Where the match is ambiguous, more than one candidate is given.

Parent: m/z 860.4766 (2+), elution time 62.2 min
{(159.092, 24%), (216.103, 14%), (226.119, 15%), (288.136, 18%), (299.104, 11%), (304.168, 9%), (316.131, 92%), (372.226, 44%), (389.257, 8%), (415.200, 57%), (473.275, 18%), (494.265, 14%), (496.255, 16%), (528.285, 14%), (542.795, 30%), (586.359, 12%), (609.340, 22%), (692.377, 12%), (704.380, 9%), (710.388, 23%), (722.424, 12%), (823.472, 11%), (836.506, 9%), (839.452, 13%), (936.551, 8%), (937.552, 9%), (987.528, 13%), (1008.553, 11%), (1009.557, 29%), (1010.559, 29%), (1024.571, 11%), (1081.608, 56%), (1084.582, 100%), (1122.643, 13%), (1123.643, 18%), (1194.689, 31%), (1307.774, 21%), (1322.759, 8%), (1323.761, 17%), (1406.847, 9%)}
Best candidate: unidentified

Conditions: The sample was prepared from Zalophus californianus. Sample conditions: material: cerebrospinal fluid; setting: stranded animals in rehabilitation, collected post-mortem. The peptides come from proteins digested with trypsin. Mass spectrometer: Orbitrap Fusion Lumos.